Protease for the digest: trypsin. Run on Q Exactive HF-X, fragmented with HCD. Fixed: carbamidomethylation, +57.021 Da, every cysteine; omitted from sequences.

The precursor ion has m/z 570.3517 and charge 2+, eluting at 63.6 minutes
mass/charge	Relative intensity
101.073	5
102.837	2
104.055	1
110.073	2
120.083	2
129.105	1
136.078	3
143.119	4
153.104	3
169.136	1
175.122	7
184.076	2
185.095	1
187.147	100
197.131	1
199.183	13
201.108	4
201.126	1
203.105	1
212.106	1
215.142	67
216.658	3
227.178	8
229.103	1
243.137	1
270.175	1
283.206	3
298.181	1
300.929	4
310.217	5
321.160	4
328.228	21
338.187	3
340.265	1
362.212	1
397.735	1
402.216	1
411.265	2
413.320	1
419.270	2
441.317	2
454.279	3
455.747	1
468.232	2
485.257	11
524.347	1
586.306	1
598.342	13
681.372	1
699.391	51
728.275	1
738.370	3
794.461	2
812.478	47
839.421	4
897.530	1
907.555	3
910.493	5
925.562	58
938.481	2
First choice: TLLLTLFYR
Confidence: 0.99
Mods: none | Monoisotopic mass: 1138.6750 Da | Intensity explained: 86% | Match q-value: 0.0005
Annotated peaks:
120.08,imm. F
136.08,imm. Y
175.12,y1
187.15,a2
197.13,b2-H2O
199.18,internal LL-CO
215.14,b2
227.18,internal LL
310.22,b3-H2O
321.16,y2-NH3
328.23,b3
338.19,y2
340.27,internal LLL
362.21,internal TLF
397.74,y6-H2O^2
413.32,a4
441.32,b4
454.28,y7-H2O^2
468.23,y3-NH3
485.26,y3
524.35,b5-H2O
598.34,y4
699.39,y5
794.46,y6-H2O
812.48,y6
907.56,y7-H2O
925.56,y7